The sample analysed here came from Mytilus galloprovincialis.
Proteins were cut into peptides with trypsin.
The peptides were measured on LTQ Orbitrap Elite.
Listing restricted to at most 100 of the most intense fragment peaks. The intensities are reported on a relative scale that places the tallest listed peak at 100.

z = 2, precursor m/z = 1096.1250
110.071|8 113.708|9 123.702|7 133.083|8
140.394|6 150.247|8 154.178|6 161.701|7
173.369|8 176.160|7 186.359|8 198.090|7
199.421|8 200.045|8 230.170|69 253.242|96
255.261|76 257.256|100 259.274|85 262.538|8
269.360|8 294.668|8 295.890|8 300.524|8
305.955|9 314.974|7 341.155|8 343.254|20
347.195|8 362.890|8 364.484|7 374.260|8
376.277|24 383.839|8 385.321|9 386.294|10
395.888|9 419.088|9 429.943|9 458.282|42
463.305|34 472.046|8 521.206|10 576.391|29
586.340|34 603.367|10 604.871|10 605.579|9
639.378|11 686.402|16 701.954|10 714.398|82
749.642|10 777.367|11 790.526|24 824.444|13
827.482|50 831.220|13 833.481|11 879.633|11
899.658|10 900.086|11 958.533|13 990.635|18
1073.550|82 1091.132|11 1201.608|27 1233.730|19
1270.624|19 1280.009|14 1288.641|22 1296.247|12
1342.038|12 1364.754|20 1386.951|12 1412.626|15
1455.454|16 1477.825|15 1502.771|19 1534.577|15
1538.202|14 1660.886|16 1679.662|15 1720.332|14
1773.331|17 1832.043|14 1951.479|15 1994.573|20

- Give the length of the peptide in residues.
  Length: 15 residues.

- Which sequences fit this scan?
  (+229.16)-LDQQLMDQSITIISK(+229.16)
Est. probability: 0.99

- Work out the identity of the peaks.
  376.277 (y1), 463.305 (y2), 576.391 (y3), 790.526 (y5), 990.635 (y7), 1233.730 (y9), 1364.754 (y10), 343.254 (b1), 458.282 (b2), 586.340 (b3), 714.398 (b4), 827.482 (b5), 1073.550 (b7), 1201.608 (b8), 1288.641 (b9), 1502.771 (b11), 1270.624 (b9-H2O), 686.402 (a4), 230.170 (whole tag)